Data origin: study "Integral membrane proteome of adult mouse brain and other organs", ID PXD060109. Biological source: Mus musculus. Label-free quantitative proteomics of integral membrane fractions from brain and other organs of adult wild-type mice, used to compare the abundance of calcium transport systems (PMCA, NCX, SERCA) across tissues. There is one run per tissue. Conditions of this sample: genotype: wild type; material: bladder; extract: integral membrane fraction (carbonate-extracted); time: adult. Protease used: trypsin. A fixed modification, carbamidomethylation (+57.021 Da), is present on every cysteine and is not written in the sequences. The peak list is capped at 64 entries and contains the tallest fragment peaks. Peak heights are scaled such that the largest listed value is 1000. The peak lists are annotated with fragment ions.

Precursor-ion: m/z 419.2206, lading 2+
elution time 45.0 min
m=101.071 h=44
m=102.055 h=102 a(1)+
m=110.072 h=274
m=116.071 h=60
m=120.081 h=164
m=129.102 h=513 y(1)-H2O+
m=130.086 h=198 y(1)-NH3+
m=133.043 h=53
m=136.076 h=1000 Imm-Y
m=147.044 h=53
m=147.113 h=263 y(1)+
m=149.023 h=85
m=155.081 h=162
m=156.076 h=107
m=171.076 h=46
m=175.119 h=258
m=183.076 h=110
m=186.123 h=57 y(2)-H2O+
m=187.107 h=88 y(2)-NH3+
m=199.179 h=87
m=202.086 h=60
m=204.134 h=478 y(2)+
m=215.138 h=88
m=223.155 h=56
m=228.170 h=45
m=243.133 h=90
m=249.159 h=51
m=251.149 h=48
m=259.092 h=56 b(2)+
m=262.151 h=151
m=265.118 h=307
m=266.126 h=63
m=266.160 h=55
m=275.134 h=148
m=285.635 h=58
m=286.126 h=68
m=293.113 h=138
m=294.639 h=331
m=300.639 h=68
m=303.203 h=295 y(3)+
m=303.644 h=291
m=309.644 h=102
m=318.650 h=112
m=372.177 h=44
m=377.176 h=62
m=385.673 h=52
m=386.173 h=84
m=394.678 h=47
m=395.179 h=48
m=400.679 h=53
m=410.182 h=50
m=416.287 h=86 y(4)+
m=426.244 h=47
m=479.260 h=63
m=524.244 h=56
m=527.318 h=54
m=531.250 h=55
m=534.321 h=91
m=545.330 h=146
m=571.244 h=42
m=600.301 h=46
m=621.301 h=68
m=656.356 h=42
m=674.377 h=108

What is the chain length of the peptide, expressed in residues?
It contains 7 residues.

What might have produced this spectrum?
- EEYIVGK, 99%

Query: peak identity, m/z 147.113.
The peak at m/z 147.113 belongs to y(1)+, i.e. the last residue (K), charge 1+.

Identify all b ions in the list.
b2.

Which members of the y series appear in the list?
y1, y2, y3 and y4.

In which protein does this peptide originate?
A-kinase anchor protein 1, mitochondrial (Akap1, O08715), residues 249 to 255.